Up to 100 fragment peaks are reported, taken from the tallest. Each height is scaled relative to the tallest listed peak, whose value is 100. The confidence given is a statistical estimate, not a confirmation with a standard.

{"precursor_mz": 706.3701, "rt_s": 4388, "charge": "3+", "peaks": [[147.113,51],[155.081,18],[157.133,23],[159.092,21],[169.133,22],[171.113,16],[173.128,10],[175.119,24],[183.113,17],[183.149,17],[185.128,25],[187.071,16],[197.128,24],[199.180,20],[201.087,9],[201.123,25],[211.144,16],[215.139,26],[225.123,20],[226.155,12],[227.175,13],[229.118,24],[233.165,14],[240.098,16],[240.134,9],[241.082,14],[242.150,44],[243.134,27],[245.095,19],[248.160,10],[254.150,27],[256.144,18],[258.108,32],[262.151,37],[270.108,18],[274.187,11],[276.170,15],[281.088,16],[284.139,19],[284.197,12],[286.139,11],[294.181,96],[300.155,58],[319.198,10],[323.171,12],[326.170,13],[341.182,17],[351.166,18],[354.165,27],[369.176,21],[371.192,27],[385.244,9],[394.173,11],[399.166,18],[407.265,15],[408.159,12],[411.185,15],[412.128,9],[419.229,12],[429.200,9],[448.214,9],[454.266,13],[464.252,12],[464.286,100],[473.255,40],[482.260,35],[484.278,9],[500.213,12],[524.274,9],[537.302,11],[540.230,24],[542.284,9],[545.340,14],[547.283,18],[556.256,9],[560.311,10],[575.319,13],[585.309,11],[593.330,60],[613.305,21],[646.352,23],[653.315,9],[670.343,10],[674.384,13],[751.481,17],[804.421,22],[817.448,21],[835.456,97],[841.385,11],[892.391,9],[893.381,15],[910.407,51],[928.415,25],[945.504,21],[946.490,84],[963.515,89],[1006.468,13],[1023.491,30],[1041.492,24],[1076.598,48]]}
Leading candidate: LDGPVMGNGSIIQELEGLFK (confidence 99%)
Chemical formula: C94H153N23O30S
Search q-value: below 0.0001
Protein: Pyruvate dehydrogenase E1 component (aceE, B6ELF6)
Protein positions: 263-282
Organism: Aliivibrio salmonicida
Peak identities: 147.113 [y1], 294.181 [y2], 407.265 [y3], 464.286 [y4], 593.330 [y5], 835.456 [y7], 963.515 [y8], 1076.598 [y9], 229.118 [b2], 286.139 [b3], 482.260 [b5], 613.305 [b6], 841.385 [b9], 928.415 [b10], 276.170 [y2-H2O], 575.319 [y5-H2O], 817.448 [y7-H2O], 945.504 [y8-H2O], 946.490 [y8-NH3], 473.255 [y8-H2O^2], 464.252 [b5-H2O], 910.407 [b10-H2O], 1023.491 [b11-H2O], 201.123 [a2], 454.266 [a5], 585.309 [a6], 155.081 [int GP], 169.133 [int PV-CO], 171.113 [int GL], 187.071 [int EG], 197.128 [int PV], 199.180 [int II-CO], 215.139 [int EL-CO], 225.123 [int EL-H2O], 227.175 [int II], 240.098 [int QE-H2O], 242.150 [int IQ], 243.134 [int EL], 254.150 [int GPV], 258.108 [int QE], 270.108 [int DGP], 300.155 [int LEG], 369.176 [int DGPV], 371.192 [int IQE], 429.200 [int ELEG], 484.278 [int IIQE], 556.256 [int PVMGNG]

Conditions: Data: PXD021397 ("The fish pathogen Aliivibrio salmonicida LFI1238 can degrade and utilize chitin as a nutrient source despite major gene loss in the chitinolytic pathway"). In terms of species, the sample is from Aliivibrio salmonicida LFI1238. Experimental condition: strain: LFI1238; medium: minimal medium with 1% beta-chitin as sole carbon source; time: mid-exponential phase. Proteins were proteolysed with trypsin. Instrument: Q Exactive (fragmentation by HCD).